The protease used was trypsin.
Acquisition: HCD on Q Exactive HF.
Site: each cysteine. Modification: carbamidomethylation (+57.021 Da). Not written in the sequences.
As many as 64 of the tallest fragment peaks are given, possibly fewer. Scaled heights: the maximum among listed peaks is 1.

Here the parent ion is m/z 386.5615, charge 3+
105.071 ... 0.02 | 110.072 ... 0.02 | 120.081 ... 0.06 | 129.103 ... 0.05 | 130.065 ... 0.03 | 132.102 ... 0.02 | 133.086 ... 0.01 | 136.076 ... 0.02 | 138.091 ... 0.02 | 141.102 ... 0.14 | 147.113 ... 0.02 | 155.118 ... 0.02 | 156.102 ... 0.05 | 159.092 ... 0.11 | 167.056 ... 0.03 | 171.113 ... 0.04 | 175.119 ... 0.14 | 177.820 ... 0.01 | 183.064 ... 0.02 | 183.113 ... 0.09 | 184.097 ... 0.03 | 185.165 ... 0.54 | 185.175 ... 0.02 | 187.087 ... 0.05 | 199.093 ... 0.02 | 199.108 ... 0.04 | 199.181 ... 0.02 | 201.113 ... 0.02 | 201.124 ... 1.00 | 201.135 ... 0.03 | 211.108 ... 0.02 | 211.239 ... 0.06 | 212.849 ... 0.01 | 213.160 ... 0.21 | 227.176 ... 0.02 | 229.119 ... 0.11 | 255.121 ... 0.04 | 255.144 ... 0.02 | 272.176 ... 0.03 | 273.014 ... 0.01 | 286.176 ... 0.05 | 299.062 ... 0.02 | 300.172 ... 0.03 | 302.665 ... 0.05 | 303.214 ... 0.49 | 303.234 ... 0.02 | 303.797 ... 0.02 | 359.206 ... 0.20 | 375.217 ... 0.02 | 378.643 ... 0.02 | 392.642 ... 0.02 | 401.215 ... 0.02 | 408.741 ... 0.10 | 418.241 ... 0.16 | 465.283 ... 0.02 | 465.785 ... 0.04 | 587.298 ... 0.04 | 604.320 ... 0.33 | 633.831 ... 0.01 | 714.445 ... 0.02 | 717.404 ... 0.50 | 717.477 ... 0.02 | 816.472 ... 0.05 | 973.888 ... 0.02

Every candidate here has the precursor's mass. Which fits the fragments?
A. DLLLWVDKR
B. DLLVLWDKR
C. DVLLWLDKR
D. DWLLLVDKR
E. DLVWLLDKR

B, peptide DLLVLWDKR.

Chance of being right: 0.99
Assignments:
175.12  y1+
303.21  y2+
418.24  y3+
604.32  y4+
302.67  y4++
717.40  y5+
359.21  y5++
816.47  y6+
408.74  y6++
465.28  y7++
229.12  b2+
401.22  y3-NH3+
201.11  y3-NH3++
587.30  y4-NH3+
211.11  b2-H2O+
201.12  a2+
185.17  int. LV-CO
199.18  int. LL-CO
213.16  int. LV
227.18  int. LL
272.18  int. LW-CO
300.17  int. LW
159.09  imm(W)